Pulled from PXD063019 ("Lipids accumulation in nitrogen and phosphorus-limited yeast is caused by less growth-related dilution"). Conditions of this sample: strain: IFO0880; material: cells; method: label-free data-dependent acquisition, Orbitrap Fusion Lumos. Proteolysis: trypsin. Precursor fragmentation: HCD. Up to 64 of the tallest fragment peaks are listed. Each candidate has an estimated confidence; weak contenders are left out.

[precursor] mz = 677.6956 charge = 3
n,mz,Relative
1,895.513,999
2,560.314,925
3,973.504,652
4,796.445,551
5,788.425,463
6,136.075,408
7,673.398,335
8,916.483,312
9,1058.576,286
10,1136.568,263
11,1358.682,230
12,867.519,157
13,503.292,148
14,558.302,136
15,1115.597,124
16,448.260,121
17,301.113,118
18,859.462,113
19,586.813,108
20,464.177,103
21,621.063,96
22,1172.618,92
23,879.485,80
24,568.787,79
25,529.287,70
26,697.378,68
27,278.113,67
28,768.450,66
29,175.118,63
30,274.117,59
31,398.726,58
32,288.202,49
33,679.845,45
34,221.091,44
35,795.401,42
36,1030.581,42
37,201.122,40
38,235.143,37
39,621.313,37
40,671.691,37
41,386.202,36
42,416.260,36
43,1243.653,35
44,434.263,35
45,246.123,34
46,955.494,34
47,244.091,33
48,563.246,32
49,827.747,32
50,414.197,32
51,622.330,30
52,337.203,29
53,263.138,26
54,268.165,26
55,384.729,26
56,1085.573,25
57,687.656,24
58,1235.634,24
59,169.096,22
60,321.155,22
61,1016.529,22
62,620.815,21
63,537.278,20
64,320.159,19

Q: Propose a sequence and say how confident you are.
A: SWVRPAVVYGGADIGSQLR
Chance of being right: 99%
Could also be: none in contention

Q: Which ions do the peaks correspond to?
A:
136.075  imm. Y
169.096  PA internal
175.118  y1
221.091  YG internal
235.143  VY-CO internal
244.091  GAD internal
246.123  a2
263.138  VY internal
268.165  PAV internal
274.117  b2
278.113  YGG internal
288.202  y2
301.113  GGAD internal
320.159  VYG internal
337.203  y6^2
386.202  y7-NH3^2
398.726  b7^2
416.260  y3
448.260  b8^2
503.292  y4
529.287  b4
558.302  b10^2
560.314  y5
568.787  y11^2
586.813  b11^2
622.330  b12^2
671.691  precursor-H2O^3
673.398  y6
679.845  b13^2
697.378  b6
768.450  a7
788.425  y7
796.445  b7
859.462  y8
867.519  a8
879.485  y17^2
895.513  b8
916.483  y9
955.494  y10-H2O
973.504  y10
1030.581  a9
1058.576  b9
1115.597  b10
1136.568  y11
1172.618  b11
1235.634  y12
1243.653  b12
1358.682  b13

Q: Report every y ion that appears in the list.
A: y1, y2, y3, y4, y5, y6, y7, y8, y9, y10, y11, y12 and y17.

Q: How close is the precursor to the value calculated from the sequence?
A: That is an error of -2.4 ppm, since the calculated m/z is 677.6972.